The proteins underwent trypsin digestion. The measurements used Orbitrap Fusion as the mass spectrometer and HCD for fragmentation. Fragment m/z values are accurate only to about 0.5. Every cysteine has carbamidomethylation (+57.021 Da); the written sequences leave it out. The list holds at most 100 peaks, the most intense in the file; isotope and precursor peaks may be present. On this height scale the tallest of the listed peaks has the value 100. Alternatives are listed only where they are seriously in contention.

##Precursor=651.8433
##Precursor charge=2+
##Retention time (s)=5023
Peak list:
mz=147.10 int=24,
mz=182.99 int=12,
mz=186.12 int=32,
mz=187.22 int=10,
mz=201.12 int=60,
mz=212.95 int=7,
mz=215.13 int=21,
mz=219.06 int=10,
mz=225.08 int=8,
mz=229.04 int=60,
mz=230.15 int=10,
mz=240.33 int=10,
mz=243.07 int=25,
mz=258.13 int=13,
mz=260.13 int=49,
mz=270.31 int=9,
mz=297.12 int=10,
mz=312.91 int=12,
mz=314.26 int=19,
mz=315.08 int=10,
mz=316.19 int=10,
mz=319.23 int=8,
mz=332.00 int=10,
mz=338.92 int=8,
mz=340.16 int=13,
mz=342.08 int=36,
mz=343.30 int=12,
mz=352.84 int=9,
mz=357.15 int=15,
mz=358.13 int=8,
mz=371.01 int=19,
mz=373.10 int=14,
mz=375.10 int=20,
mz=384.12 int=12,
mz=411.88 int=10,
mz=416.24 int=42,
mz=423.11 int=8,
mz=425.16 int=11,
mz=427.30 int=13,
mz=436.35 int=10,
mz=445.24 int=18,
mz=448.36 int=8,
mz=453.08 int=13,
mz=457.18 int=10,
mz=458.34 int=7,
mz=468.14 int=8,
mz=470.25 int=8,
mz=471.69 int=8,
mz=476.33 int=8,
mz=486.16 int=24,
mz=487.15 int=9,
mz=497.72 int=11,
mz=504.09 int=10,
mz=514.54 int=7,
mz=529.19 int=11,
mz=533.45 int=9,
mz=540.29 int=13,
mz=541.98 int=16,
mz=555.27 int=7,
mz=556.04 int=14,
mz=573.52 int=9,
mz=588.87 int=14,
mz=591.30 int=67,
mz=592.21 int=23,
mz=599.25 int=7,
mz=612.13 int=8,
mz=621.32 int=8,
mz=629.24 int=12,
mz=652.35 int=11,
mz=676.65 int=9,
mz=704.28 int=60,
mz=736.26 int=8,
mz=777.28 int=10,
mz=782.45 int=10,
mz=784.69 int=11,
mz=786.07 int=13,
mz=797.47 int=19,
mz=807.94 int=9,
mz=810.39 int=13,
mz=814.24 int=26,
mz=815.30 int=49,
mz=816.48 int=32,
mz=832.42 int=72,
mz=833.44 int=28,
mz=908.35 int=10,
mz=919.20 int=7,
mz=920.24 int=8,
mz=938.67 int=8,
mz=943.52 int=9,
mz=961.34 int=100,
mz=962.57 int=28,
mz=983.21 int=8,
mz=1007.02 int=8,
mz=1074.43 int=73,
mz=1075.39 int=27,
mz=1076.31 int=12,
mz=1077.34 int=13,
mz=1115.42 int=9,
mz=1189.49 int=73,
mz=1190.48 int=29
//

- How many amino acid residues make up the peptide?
  It contains 11 residues.

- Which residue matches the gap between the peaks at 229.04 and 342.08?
  A residue mass of 113.08, that of leucine or isoleucine (L/I), matches the observed gap of 113.04.

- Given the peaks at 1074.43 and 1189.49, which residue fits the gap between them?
  The interval measures 115.06 and matches aspartate (D), residue mass 115.03.

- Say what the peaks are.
  y1 +K at 147.10, y2 +L at 260.13, y3 +D at 375.10, y4 +E at 504.09, y5 +S at 591.30, y6 +L at 704.28, y6(2+) at 352.84, y7 +Q at 832.42, y8 +E at 961.34, y9 +L at 1074.43, y10 +D at 1189.49, b2 +ID at 229.04, b3 +L at 342.08, b5 +EQ at 599.25, y2-NH3 at 243.07, y3-H2O at 357.15, y4-H2O at 486.16, y7-NH3 at 815.30, b4-H2O at 453.08, a2 at 201.12, y5+i at 592.21, y7-NH3+i at 816.48, y7+i at 833.44, y9+i at 1075.39, y10+i at 1190.48

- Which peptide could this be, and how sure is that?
  IDLEQLSEDLK (99%)

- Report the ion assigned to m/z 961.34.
  Assignment for m/z 961.34: y8, i.e. the last 8 residues (EQLSEDLK), charge 1+.

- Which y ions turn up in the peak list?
  y1, y2, y3, y4, y5, y6, y7, y8, y9 and y10.

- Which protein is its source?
  DNA-directed RNA polymerase subunit beta' (rpoC, D6GQ34), residues 185 to 195.